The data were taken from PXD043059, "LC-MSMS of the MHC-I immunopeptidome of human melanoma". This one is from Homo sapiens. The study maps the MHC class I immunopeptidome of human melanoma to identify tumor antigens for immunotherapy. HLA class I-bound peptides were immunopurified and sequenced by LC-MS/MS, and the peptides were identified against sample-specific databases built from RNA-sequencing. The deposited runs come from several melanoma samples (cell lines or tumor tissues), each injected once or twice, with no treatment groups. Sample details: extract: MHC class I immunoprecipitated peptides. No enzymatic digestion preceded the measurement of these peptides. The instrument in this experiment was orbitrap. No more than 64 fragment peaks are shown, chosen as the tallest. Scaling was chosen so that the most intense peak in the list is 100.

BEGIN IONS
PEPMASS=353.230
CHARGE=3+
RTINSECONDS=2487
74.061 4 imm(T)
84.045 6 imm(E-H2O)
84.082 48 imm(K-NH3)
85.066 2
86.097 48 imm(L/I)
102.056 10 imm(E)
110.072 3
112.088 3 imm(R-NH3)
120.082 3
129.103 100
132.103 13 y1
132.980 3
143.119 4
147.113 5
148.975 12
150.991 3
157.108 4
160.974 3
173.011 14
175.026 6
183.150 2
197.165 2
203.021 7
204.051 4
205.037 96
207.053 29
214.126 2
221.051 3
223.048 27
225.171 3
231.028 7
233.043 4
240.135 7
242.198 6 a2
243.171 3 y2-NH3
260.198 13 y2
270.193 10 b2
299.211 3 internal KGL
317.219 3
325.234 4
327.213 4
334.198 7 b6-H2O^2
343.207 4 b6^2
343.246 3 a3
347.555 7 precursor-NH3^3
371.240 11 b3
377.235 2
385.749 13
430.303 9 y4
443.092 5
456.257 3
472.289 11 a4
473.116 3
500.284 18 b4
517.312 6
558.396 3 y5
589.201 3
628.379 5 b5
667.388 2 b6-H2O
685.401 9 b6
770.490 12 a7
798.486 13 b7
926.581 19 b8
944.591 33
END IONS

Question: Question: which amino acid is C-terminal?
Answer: Leucine or isoleucine (L/I)

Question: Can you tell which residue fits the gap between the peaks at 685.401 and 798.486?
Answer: Gap: 113.085 | Match: leucine or isoleucine (L/I) | Residue mass: 113.084

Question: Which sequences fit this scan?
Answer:
1. RITEKGLKL	near certain

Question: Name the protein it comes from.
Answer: Delta-sarcoglycan (SGCD, Q92629), residues 70 to 78.

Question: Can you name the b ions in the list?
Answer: b2, b3, b4, b5, b6, b7 and b8.